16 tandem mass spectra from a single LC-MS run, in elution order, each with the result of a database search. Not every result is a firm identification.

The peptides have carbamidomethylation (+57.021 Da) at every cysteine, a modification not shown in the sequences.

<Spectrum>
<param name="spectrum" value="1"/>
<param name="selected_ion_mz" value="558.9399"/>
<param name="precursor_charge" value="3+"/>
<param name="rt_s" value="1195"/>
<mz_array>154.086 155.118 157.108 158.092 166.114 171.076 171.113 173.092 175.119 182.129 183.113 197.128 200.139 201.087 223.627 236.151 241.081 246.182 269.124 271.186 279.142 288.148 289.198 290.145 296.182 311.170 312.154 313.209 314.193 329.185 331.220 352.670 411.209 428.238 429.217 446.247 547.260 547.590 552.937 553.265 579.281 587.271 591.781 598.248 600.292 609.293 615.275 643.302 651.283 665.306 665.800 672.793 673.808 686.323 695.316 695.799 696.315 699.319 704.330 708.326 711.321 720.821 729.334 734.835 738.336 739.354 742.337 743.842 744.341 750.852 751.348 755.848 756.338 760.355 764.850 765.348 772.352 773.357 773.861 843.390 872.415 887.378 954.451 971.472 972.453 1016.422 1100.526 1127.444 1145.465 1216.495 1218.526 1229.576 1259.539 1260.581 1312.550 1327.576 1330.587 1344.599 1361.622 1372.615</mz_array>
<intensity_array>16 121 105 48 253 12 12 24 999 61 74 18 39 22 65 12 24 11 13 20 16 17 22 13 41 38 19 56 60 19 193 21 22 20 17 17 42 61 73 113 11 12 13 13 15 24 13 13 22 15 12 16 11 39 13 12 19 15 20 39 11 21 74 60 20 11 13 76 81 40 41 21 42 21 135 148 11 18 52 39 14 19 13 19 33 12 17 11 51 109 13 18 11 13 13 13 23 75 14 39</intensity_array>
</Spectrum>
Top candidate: EQAASVGTQVEEAAER
Assignment confidence: 35%
Could also be: something unlisted, probability 65%
Fragment ions:
175.12 y1
288.15 y5 2+
704.33 y6
352.67 y6 2+
643.30 b7
744.34 b8
872.42 b9
971.47 b10
1100.53 b11
1229.58 b12
157.11 y1-H2O
158.09 y1-NH3
429.22 y4-NH3
279.14 y5-H2O 2+
686.32 y6-H2O
665.31 y13-NH3 2+
241.08 b2-NH3
954.45 b10-NH3
552.94 precursor-H2O 3+
553.27 precursor-NH3 3+
329.19 int TQV

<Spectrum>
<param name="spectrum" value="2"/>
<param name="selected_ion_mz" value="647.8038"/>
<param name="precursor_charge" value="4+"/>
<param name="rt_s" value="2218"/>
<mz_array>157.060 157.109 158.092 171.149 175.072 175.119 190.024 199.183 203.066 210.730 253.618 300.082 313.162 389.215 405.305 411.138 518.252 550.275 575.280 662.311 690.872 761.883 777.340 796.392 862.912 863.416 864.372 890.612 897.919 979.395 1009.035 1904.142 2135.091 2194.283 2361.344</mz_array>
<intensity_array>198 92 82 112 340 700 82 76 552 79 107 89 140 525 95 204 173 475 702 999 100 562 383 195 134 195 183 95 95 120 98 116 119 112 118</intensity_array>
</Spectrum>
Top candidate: RPKPERPPSTSSSDSDSDSGEVDR
Assignment confidence: 90%
Could also be: none in contention
Modifications: none | Calculated monoisotopic mass: 2587.1746 Da | Mass error: +4.4 ppm | Intensity explained: 74%
Fragment ions:
175.12 y1
389.22 y3
518.25 y4
575.28 y5
662.31 y6
777.34 y7
864.37 y8
979.40 y9
761.88 b14 2+
862.91 b16 2+
157.11 y1-H2O
158.09 y1-NH3
796.39 b15-H2O 2+
897.92 b17-NH3 2+
157.06 int SS-H2O
175.07 int SS
203.07 int SD
863.42 b16 2+ iso1

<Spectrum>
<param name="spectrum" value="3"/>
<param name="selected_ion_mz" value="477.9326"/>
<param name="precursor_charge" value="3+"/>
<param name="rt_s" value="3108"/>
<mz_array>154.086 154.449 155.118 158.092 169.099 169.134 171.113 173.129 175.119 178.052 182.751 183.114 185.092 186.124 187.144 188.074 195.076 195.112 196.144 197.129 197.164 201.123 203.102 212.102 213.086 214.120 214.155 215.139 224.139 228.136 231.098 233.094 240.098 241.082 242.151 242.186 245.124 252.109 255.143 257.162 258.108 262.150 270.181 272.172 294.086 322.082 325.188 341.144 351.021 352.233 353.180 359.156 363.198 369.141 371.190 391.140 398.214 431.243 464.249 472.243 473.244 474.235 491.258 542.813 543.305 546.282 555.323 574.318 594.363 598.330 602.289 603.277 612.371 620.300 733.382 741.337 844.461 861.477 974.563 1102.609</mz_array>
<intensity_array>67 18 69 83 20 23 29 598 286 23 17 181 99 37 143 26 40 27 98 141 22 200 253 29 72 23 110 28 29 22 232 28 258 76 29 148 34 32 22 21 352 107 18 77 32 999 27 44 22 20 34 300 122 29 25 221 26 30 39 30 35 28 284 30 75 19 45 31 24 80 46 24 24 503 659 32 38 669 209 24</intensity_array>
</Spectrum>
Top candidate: VTEQIKIEQTSR
Assignment confidence: 99%
Could also be: none in contention
Modifications: none | Calculated monoisotopic mass: 1430.7729 Da | Mass error: +2.1 ppm | Intensity explained: 67%
Fragment ions:
175.12 y1
262.15 y2
363.20 y3
491.26 y4
620.30 y5
733.38 y6
861.48 y7
431.24 y7 2+
974.56 y8
201.12 b2
158.09 y1-NH3
245.12 y2-NH3
473.24 y4-H2O
474.24 y4-NH3
602.29 y5-H2O
603.28 y5-NH3
542.81 y9-H2O 2+
543.31 y9-NH3 2+
183.11 b2-H2O
173.13 a2
203.10 int TE-CO
213.09 int TE-H2O
214.16 int QI-CO
231.10 int TE
240.10 int EQ-H2O
242.15 int QI
242.19 int IK
258.11 int EQ
341.14 int TEQ-H2O
353.18 int EQI-H2O
359.16 int TEQ
371.19 int EQI
472.24 int TEQI

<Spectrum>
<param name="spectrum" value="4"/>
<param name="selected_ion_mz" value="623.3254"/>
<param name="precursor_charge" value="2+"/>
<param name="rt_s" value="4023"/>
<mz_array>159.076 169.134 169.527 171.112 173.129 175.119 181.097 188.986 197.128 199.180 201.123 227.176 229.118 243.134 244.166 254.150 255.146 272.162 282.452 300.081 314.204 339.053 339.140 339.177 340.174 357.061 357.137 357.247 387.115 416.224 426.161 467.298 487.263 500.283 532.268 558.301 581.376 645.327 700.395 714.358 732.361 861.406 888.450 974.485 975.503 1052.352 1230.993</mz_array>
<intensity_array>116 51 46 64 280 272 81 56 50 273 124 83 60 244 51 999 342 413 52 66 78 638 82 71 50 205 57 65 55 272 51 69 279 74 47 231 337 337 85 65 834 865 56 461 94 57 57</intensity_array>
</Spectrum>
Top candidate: ASLLESSAAGSPR
Assignment confidence: 99%
Could also be: none in contention
Modifications: none | Calculated monoisotopic mass: 1244.6361 Da | Mass error: +0.1 ppm | Intensity explained: 70%
Fragment ions:
175.12 y1
416.22 y4
487.26 y5
558.30 y6
645.33 y7
732.36 y8
861.41 y9
159.08 b2
272.16 b3
974.49 b11
255.15 y2-NH3
714.36 y8-H2O
254.15 b3-H2O
244.17 a3
173.13 int SL-CO
199.18 int LL-CO
201.12 int SL
227.18 int LL
243.13 int LE

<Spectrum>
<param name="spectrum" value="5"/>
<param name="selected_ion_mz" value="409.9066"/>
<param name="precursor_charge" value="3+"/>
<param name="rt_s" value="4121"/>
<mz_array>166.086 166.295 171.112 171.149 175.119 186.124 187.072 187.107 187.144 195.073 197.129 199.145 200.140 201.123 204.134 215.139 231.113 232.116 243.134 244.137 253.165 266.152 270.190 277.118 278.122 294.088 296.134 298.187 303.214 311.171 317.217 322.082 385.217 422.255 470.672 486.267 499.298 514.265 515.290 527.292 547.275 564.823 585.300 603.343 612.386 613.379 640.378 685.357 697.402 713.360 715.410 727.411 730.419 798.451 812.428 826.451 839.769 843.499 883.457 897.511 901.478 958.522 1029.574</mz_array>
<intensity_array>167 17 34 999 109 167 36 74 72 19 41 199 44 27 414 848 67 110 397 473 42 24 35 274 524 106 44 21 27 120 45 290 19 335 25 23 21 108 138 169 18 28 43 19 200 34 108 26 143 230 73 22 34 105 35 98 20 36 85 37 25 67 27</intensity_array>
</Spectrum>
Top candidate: VVADIREQLGK
Assignment confidence: 99%
Could also be: none in contention
Modifications: none | Calculated monoisotopic mass: 1226.6983 Da | Mass error: -0.3 ppm | Intensity explained: 35%
Fragment ions:
204.13 y2
317.22 y3
730.42 y6
843.50 y7
422.26 y7 2+
958.52 y8
1029.57 y9
515.29 y9 2+
564.82 y10 2+
199.15 b2
186.12 y2-H2O
187.11 y2-NH3
171.15 a2
385.22 int DIR
514.27 int DIRE
527.29 int IREQ

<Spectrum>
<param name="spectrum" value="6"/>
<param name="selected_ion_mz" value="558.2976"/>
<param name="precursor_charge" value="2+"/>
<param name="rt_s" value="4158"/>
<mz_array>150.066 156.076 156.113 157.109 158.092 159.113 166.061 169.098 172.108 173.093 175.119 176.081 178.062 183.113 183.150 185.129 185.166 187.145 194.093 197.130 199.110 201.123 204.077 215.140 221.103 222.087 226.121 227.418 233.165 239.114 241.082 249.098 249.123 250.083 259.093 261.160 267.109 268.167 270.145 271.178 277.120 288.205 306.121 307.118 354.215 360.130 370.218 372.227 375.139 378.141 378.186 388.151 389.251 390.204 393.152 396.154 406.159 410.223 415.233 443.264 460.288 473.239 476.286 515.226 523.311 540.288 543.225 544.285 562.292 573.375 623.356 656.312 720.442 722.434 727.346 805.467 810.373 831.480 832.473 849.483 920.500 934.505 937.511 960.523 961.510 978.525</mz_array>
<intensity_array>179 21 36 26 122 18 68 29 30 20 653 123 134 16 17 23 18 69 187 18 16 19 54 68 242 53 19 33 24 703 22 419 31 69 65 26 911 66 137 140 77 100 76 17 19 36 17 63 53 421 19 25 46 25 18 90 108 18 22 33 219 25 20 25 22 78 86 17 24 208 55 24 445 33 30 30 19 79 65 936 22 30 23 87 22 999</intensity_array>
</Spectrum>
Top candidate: HEEFIATIR
Assignment confidence: 99%
Could also be: none in contention
Modifications: none | Calculated monoisotopic mass: 1114.5771 Da | Mass error: +3.2 ppm | Intensity explained: 77%
Fragment ions:
175.12 y1
288.21 y2
389.25 y3
460.29 y4
573.38 y5
720.44 y6
849.48 y7
978.53 y8
267.11 b2
396.15 b3
543.23 b4
656.31 b5
727.35 b6
157.11 y1-H2O
158.09 y1-NH3
271.18 y2-NH3
372.23 y3-NH3
443.26 y4-NH3
831.48 y7-H2O
832.47 y7-NH3
960.52 y8-H2O
961.51 y8-NH3
249.10 b2-H2O
378.14 b3-H2O
810.37 b7-H2O
239.11 a2
515.23 a4
173.09 int AT
185.13 int IA
187.15 int TI-CO
197.13 int TI-H2O
215.14 int TI
233.17 int FI-CO
241.08 int EE-H2O
249.12 int EF-CO
259.09 int EE
261.16 int FI
277.12 int EF
388.15 int EEF-H2O
390.20 int EFI
406.16 int EEF

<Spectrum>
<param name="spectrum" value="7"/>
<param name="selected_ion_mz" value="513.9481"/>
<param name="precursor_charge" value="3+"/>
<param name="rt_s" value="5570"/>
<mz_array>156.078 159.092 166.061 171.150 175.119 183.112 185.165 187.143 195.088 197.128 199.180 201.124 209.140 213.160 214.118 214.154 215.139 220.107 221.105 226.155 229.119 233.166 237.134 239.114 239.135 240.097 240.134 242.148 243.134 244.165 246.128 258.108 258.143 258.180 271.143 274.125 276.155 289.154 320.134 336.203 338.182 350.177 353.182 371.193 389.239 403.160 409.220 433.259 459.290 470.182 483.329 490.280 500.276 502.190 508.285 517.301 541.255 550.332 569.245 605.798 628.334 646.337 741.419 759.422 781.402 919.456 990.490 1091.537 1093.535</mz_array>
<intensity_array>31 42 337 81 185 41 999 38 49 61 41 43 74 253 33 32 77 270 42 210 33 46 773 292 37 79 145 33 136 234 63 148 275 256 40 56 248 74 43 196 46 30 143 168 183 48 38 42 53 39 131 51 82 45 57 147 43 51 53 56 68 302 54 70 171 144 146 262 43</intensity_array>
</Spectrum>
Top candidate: IVVHTACIEQLEK
Assignment confidence: 99%
Could also be: none in contention
Modifications: only the fixed ones | Calculated monoisotopic mass: 1538.8127 Da | Mass error: +6.4 ppm | Intensity explained: 46%
Fragment ions:
276.16 y2
389.24 y3
517.30 y4
646.34 y5
759.42 y6
919.46 y7
990.49 y8
1091.54 y9
213.16 b2
550.33 b5
781.40 b7
258.14 y2-H2O
500.28 y4-NH3
628.33 y5-H2O
741.42 y6-H2O
605.80 y10-H2O 2+
185.17 a2
336.20 int VVH
338.18 int VHT
353.18 int IEQ-H2O
371.19 int IEQ
409.22 int VHTA
470.18 int HTAC

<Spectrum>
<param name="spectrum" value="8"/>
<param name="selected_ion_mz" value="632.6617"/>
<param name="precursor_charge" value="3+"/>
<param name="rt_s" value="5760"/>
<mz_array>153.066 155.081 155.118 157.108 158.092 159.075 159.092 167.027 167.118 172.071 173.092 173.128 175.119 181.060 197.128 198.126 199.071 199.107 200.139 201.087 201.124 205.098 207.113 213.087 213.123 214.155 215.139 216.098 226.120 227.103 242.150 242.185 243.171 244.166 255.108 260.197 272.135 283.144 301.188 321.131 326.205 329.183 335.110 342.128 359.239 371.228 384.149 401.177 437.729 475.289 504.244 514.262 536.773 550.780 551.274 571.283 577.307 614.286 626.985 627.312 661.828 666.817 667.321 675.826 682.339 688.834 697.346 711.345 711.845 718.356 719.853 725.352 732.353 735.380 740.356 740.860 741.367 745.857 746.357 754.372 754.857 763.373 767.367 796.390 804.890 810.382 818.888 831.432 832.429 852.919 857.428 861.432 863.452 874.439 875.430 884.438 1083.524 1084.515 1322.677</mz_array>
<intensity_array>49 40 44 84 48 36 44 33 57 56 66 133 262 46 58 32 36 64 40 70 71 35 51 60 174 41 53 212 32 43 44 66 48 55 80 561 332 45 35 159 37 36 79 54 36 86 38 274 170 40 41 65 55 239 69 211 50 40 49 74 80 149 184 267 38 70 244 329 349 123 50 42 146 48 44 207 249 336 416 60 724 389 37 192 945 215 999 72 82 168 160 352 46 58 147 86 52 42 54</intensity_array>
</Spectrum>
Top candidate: RDELGFRPEYSASQLK
Assignment confidence: 99%
Could also be: none in contention
Modifications: none | Calculated monoisotopic mass: 1894.9537 Da | Mass error: +5.0 ppm | Intensity explained: 56%
Fragment ions:
260.20 y2
475.29 y4
272.14 b2
401.18 b3
514.26 b4
571.28 b5
718.36 b6
437.73 b7 2+
550.78 b9 2+
675.83 b11 2+
711.35 b12 2+
754.86 b13 2+
818.89 b14 2+
875.43 b15 2+
242.19 y2-H2O
243.17 y2-NH3
371.23 y3-NH3
861.43 y15-H2O 2+
255.11 b2-NH3
384.15 b3-NH3
857.43 b7-NH3
1083.52 b9-NH3
666.82 b11-H2O 2+
667.32 b11-NH3 2+
745.86 b13-H2O 2+
810.38 b14-NH3 2+
626.99 precursor-NH3 3+
159.08 int SA
199.11 int PE-CO
205.10 int GF
214.16 int QL-CO
216.10 int SQ
227.10 int PE
242.15 int QL
329.18 int SQL
711.85 b12 2+ iso1
746.36 b13-H2O 2+ iso1

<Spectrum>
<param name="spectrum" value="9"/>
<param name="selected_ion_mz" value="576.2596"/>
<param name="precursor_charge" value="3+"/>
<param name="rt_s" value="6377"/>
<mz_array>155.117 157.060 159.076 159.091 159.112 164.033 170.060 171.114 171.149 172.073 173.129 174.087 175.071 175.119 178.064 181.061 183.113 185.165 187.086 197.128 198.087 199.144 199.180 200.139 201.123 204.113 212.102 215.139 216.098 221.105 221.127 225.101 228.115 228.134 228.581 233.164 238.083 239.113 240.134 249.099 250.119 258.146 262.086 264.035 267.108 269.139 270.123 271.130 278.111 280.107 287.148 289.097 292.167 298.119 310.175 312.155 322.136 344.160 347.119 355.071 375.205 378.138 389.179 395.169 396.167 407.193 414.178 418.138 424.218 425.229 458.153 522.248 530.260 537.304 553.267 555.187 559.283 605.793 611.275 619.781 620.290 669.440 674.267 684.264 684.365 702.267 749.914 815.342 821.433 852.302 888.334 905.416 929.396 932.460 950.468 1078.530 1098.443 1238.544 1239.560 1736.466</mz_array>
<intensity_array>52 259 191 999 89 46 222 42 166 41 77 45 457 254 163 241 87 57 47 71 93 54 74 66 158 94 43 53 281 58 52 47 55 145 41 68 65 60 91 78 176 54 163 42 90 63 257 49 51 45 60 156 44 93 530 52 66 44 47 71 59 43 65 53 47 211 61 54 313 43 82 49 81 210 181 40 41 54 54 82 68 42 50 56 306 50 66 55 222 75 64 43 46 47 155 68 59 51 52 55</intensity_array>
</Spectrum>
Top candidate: SSQWCQEHFLNYK
Assignment confidence: 99%
Could also be: none in contention
Modifications: only the fixed ones | Calculated monoisotopic mass: 1725.7569 Da | Mass error: +0.0 ppm | Intensity explained: 40%
Fragment ions:
310.18 y2
424.22 y3
537.30 y4
684.37 y5
821.43 y6
950.47 y7
1078.53 y8
1238.54 y9
619.78 y9 2+
175.07 b2
292.17 y2-H2O
407.19 y3-NH3
932.46 y7-H2O
611.28 y9-NH3 2+
157.06 b2-H2O
888.33 b7-H2O
375.21 int FLN
395.17 int QEH
396.17 int EHF-H2O
414.18 int EHF
418.14 int CQE
159.09 W immonium

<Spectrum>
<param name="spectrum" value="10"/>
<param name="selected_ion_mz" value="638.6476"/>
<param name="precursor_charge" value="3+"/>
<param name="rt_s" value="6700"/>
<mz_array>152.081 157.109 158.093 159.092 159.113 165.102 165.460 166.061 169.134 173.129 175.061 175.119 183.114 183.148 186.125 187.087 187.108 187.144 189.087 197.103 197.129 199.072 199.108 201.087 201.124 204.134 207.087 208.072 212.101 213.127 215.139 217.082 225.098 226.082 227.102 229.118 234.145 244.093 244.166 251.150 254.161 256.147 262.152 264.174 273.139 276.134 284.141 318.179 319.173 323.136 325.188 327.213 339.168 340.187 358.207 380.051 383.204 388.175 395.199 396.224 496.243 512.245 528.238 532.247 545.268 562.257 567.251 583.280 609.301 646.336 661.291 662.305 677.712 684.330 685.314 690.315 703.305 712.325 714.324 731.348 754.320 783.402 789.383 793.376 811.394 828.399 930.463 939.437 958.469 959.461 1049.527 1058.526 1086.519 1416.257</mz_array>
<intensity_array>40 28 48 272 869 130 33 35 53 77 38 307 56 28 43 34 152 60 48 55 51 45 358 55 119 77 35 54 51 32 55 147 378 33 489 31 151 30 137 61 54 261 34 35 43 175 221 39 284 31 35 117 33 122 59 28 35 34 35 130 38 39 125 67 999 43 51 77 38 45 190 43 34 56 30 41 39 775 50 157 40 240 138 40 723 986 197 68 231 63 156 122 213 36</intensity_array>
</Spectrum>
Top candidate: RPEEAEVFQPWPEGSR
Assignment confidence: 99%
Could also be: none in contention
Modifications: none | Calculated monoisotopic mass: 1912.9068 Da | Mass error: +7.4 ppm | Intensity explained: 62%
Fragment ions:
175.12 y1
262.15 y2
319.17 y3
545.27 y5
273.14 y5 2+
731.35 y6
828.40 y7
254.16 b2
383.20 b3
512.25 b4
583.28 b5
712.33 b6
811.39 b7
958.47 b8
1086.52 b9
157.11 y1-H2O
158.09 y1-NH3
528.24 y5-NH3
714.32 y6-NH3
939.44 y8-NH3
793.38 b7-H2O
684.33 a6
783.40 a7
930.46 a8
1058.53 a9
199.11 int PE-CO
201.09 int EA
201.12 int EV-CO
227.10 int PE
229.12 int EV
256.15 int PW-CO
276.13 int FQ
284.14 int PW
159.09 W immonium

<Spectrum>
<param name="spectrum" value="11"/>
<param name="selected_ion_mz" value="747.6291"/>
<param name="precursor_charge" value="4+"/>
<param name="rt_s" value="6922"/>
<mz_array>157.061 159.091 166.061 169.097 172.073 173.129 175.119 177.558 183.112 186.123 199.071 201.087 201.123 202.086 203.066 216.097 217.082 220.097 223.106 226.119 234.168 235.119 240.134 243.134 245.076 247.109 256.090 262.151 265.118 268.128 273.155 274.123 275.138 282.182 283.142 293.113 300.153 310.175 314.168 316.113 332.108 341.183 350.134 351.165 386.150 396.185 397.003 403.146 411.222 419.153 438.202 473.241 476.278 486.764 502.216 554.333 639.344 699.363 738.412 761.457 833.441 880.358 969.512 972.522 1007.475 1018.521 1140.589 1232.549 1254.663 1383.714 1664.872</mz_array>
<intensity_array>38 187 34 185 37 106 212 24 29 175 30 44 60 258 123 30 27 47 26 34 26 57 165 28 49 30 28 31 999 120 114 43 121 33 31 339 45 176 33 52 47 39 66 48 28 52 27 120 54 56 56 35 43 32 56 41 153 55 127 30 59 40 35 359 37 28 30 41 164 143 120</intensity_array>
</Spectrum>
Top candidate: YEGSISDEAVSGKPAIEGPQPHVYTISR
Assignment confidence: 90%
Could also be: none in contention
Modifications: none | Calculated monoisotopic mass: 2986.4672 Da | Mass error: +6.7 ppm | Intensity explained: 66%
Fragment ions:
175.12 y1
262.15 y2
476.28 y4
639.34 y5
738.41 y6
972.52 y8
486.76 y8 2+
1254.66 y11
1383.71 y12
1664.87 y15
293.11 b2
350.13 b3
419.15 b4-H2O
265.12 a2
169.10 int PA
173.13 int SI-CO
183.11 int SI-H2O
186.12 int GK
201.09 int EA
201.12 int SI
203.07 int SD
217.08 int DE-CO
226.12 int PQ
235.12 int PH
243.13 int IE
245.08 int DE
273.16 int SGK
282.18 int PAI
300.15 int EAV
314.17 int AIE
316.11 int DEA
332.11 int SDE
403.15 int SDEA
411.22 int PAIE

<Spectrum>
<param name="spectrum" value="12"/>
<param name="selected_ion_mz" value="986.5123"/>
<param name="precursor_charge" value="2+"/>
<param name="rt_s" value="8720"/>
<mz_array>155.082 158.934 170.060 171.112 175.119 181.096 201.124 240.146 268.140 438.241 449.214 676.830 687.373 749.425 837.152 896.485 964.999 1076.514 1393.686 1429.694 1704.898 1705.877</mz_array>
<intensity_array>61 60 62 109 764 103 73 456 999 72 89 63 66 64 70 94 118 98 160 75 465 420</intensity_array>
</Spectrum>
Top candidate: (pyro)-QRPTIGLFTQCSGPASLR
Assignment confidence: 90%
Could also be: none in contention
Modifications: cyclisation to pyroglutamate on the N-terminus | Calculated monoisotopic mass: 1970.9996 Da | Mass error: +5.3 ppm | Intensity explained: 79%
Fragment ions:
175.12 y1
687.37 y7
1076.51 y10
1393.69 y13
1704.90 y16
268.14 b2
749.43 b7
896.49 b8
1429.69 b13
449.21 b4-NH3
240.15 a2
155.08 int GP
171.11 int IG
201.12 int SL

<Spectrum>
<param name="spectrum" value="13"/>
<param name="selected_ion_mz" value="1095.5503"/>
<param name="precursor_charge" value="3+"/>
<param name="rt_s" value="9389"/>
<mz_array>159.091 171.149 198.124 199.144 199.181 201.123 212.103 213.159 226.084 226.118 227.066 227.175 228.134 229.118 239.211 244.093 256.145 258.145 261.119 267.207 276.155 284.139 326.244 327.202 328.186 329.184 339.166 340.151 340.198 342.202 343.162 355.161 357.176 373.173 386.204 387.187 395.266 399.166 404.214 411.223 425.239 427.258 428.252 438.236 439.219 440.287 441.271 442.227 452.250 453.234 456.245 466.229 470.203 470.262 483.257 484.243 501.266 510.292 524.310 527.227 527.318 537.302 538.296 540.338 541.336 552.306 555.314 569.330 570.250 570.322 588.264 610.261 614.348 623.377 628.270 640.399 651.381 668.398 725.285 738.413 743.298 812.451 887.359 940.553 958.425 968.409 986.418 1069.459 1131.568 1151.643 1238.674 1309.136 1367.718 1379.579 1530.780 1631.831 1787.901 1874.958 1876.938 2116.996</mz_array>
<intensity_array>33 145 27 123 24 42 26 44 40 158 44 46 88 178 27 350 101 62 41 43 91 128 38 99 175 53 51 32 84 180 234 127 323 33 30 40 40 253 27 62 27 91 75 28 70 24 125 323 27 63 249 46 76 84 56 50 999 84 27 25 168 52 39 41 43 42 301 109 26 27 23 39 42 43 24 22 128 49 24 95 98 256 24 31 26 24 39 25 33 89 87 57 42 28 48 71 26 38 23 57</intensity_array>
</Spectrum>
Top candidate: VVQDLIPWDAGTDSGVTYESPNKPTIPQEK
Assignment confidence: 99%
Could also be: none in contention
Modifications: none | Calculated monoisotopic mass: 3283.6249 Da | Mass error: +1.3 ppm | Intensity explained: 64%
Fragment ions:
276.16 y2
404.21 y3
501.27 y4
614.35 y5
812.45 y7
940.55 y8
1151.64 y10
1238.67 y11
1367.72 y12
1530.78 y13
1631.83 y14
1874.96 y17
199.14 b2
327.20 b3
442.23 b4
555.31 b5
668.40 b6
258.15 y2-H2O
386.20 y3-H2O
387.19 y3-NH3
483.26 y4-H2O
484.24 y4-NH3
537.30 b5-H2O
171.15 a2
527.32 a5
640.40 a6
244.09 int DAG
340.20 int PNK
342.20 int DLI
343.16 int VQD
355.16 int PQE
357.18 int QDL
399.17 int PWD
440.29 int KPTI
456.25 int VQDL
470.20 int PWDA
470.26 int QDLI
527.23 int PWDAG
538.30 int PNKPT
628.27 int PWDAGT
651.38 int PNKPTI
159.09 W immonium

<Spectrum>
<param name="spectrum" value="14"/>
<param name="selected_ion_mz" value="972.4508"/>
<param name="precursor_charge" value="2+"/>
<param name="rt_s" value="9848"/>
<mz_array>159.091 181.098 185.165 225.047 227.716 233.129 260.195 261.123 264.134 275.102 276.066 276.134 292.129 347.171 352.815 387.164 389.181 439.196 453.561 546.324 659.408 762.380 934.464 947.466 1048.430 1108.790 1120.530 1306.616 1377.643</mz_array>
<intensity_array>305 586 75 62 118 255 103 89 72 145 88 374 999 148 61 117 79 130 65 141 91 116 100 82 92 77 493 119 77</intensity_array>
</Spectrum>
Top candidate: YQFQAWGECDLNTALK
Assignment confidence: 99%
Could also be: none in contention
Modifications: only the fixed ones | Calculated monoisotopic mass: 1942.8883 Da | Mass error: -0.7 ppm | Intensity explained: 64%
Fragment ions:
260.20 y2
546.32 y5
659.41 y6
934.46 y8
1120.53 y10
1306.62 y11
1377.64 y12
292.13 b2
439.20 b3
275.10 b2-NH3
264.13 a2
276.07 int CD
276.13 int QF
347.17 int FQA
159.09 W immonium

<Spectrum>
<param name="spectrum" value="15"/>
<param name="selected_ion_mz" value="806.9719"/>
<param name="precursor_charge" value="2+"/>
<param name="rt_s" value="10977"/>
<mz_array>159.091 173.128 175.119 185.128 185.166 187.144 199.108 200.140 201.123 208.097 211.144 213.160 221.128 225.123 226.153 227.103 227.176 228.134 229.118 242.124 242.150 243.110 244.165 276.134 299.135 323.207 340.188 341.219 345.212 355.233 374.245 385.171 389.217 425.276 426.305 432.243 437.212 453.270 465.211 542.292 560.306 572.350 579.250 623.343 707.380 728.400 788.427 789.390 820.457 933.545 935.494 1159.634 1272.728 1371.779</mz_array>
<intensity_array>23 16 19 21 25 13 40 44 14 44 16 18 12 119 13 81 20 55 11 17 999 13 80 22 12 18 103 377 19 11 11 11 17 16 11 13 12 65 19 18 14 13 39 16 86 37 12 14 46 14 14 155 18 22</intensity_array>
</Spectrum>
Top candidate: LQVLPELLFQSTPK
Assignment confidence: 99%
Could also be: none in contention
Modifications: none | Calculated monoisotopic mass: 1611.9236 Da | Mass error: +3.5 ppm | Intensity explained: 86%
Fragment ions:
244.17 y2
345.21 y3
432.24 y4
560.31 y5
707.38 y6
820.46 y7
933.55 y8
1159.63 y10
1272.73 y11
1371.78 y12
242.15 b2
341.22 b3
226.15 y2-H2O
542.29 y5-H2O
225.12 b2-NH3
323.21 b3-H2O
185.17 int VL-CO
199.11 int TP
200.14 int QV-CO
211.14 int LP
213.16 int VL
227.10 int PE
227.18 int LL
228.13 int QV
276.13 int FQ
340.19 int LPE
374.25 int LLF
389.22 int LFQ
453.27 int LPEL
728.40 int PELLFQ

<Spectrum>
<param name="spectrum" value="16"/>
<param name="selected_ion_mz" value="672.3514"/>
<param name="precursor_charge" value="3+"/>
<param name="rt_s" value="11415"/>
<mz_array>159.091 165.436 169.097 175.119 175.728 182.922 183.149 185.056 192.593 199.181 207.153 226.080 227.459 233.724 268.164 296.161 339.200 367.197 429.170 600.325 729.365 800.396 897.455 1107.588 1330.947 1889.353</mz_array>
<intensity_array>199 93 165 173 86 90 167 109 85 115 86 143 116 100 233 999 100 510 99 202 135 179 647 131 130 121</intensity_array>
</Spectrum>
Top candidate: (pyro)-QLAALGQNEPLPAEAPWAR
Assignment confidence: 90%
Could also be: none in contention
Modifications: cyclisation to pyroglutamate on the N-terminus | Calculated monoisotopic mass: 2014.0272 Da | Mass error: +2.6 ppm | Intensity explained: 72%
Fragment ions:
175.12 y1
600.33 y5
729.37 y6
800.40 y7
897.46 y8
1107.59 y10
296.16 b3
367.20 b4
268.16 a3
339.20 a4
169.10 int PA
429.17 int GQNE
159.09 W immonium

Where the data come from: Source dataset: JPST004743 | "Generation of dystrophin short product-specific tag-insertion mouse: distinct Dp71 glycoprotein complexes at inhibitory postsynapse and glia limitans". Material from Mus musculus was analysed. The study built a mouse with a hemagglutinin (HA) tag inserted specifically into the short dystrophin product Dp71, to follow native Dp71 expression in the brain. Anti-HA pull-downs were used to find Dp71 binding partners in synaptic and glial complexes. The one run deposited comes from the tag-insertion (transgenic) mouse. Digestion was done with trypsin. The instrument was Q Exactive, and the fragmentation method was HCD.